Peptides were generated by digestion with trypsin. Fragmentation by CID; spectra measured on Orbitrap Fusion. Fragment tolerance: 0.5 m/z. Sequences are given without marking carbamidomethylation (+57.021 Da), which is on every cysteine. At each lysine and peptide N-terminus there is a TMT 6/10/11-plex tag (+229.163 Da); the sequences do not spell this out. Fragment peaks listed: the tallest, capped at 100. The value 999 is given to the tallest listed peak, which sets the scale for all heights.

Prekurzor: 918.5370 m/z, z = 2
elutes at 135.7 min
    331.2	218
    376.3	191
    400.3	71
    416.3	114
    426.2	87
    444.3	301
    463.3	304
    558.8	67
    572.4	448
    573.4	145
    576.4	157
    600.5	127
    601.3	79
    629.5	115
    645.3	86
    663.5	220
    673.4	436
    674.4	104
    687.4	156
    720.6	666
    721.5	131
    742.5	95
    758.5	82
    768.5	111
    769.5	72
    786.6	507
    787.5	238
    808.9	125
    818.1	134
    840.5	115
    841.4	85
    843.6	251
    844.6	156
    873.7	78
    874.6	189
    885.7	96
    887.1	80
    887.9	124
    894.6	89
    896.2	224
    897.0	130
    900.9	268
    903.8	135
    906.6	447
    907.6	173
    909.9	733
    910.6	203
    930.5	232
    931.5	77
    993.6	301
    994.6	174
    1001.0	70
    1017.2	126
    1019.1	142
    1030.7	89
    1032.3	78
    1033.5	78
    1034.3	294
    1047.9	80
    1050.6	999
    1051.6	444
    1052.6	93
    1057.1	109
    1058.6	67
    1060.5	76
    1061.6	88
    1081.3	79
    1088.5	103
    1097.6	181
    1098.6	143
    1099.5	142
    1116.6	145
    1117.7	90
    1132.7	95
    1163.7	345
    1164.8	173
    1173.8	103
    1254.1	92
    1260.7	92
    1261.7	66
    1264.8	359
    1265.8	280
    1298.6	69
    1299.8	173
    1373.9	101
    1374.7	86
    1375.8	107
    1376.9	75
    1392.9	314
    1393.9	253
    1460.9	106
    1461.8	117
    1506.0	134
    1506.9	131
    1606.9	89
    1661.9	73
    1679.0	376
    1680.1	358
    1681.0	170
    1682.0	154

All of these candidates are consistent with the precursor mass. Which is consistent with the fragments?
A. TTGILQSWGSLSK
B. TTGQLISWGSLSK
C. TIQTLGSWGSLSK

C. The b and y ions that match come to 17 for A, 17 for B and 24 for C.

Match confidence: 0.99
Fragment assignments: 331.2 (b1); 376.3 (y1); 416.3 (a2); 426.2 (b2-H2O); 444.3 (b2); 463.3 (y2); 572.4 (b3); 573.4 (b3 isotope); 576.4 (y3); 663.5 (y4); 673.4 (b4); 674.4 (b4 isotope); 720.6 (y5); 721.5 (y5 isotope); 758.5 (a5); 768.5 (b5-H2O); 786.6 (b5); 787.5 (b5 isotope); 843.6 (b6); 844.6 (b6 isotope); 906.6 (y6); 907.6 (y6 isotope); 909.9 (precursor-H2O++); 930.5 (b7); 931.5 (b7 isotope); 993.6 (y7); 994.6 (y7 isotope); 1033.5 (y8-NH3); 1050.6 (y8); 1051.6 (y8 isotope); 1116.6 (b8); 1117.7 (b8 isotope); 1163.7 (y9); 1164.8 (y9 isotope); 1173.8 (b9); 1260.7 (b10); 1261.7 (b10 isotope); 1264.8 (y10); 1265.8 (y10 isotope); 1373.9 (b11); 1374.7 (b11 isotope); 1375.8 (y11-NH3); 1376.9 (y11-NH3 isotope); 1392.9 (y11); 1393.9 (y11 isotope); 1460.9 (b12); 1461.8 (b12 isotope); 1506.0 (y12); 1506.9 (y12 isotope)